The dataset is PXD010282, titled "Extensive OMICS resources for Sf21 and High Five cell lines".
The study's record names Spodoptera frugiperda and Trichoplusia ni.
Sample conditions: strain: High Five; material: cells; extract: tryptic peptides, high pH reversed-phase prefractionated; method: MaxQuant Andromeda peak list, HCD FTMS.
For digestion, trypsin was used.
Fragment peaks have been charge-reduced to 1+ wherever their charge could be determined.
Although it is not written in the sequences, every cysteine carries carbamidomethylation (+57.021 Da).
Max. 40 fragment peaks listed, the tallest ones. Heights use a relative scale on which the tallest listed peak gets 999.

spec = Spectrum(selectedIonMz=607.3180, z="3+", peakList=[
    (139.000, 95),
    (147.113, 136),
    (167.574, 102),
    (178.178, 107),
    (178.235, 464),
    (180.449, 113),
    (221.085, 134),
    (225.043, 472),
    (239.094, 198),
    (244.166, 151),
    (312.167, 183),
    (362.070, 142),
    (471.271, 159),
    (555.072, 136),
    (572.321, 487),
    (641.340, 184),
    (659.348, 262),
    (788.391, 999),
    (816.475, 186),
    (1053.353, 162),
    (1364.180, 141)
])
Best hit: RLSNTSEESDTQVIIK
Reliability: 90%
Modified residues: none | Chemical formula: C75H130N22O30 | Calculated mass: 1818.9323 Da | Mass error: -0.1 ppm | Share of listed intensity explained: 48% | Backbone bonds with an ion: 6 of 15 | From protein: Zinc finger CCCH domain-containing protein 14 (LOC113495671, A0A7E5VPS4) | Taxon: Trichoplusia ni | Order taken from the database: R1-N4, E8-S9, D10-I15
Matched peaks:
147.113 → y_1
816.475 → y_7
471.271 → b_4
572.321 → b_5
659.348 → b_6
788.391 → b_7
641.340 → b_6-H2O